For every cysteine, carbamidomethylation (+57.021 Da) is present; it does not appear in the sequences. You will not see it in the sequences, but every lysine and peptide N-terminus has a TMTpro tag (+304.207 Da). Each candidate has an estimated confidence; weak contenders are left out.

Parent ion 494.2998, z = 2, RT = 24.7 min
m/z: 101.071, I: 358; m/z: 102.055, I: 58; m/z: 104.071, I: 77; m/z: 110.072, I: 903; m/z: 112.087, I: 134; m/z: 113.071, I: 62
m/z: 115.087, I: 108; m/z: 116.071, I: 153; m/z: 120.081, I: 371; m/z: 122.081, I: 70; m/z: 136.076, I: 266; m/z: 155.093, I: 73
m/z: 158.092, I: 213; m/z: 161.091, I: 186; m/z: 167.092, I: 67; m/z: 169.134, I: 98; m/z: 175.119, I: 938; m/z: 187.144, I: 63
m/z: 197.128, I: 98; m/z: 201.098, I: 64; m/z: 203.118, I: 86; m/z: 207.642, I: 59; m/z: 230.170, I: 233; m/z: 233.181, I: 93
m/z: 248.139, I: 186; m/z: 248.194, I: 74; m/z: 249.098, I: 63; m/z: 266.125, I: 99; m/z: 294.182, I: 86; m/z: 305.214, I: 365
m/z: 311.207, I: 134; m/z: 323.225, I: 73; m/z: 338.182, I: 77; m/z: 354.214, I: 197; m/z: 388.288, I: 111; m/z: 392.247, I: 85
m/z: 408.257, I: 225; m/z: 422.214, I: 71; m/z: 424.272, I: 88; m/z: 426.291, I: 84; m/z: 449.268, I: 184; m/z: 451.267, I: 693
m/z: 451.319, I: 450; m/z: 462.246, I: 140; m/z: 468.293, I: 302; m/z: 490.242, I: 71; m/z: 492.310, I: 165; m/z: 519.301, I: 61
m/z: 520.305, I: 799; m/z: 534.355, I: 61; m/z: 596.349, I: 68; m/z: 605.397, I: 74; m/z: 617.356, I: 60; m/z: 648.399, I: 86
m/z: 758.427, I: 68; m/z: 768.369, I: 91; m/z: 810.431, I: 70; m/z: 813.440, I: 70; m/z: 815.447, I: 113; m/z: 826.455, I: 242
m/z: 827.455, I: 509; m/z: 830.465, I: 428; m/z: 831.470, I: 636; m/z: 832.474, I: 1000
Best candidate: SGAPPVR - 0.95
PTMs: only the fixed ones; Precursor mass error: +1.7 ppm; Explained intensity: 32%; Bond coverage: 5 of 6; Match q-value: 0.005; Organism: Homo sapiens; Residues whose order the peaks leave open: P5-V6
Peaks accounted for: {"175.119": "y1", "468.293": "y4", "596.349": "y6", "392.247": "b1", "449.268": "b2", "520.305": "b3", "617.356": "b4", "158.092": "y1-NH3", "354.214": "y3-NH3", "451.267": "y4-NH3", "492.310": "a3", "294.182": "internal-PPV", "112.087": "Imm-R-NH3", "305.214": "whole tag"}

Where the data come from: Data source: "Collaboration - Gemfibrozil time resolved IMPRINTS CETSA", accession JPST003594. The sample was obtained from Homo sapiens. Time-resolved IMPRINTS-CETSA (thermal shift proteomics) study of PC3 prostate cancer cells treated with 1 mM gemfibrozil, to find proteins whose thermal stability changes over time after treatment. DMSO control and four treatment times (30 min, 2 h, 6 h, 12 h) in three biological replicates were TMT16-multiplexed per heating temperature and fractionated before LC-MS. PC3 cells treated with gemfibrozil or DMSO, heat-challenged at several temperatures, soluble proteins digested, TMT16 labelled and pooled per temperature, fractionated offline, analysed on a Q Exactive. Recorded for this sample: strain: PC3; fraction: 5. Proteins were cut into peptides with trypsin. For these measurements the instrument was Q Exactive and fragmentation was done by HCD.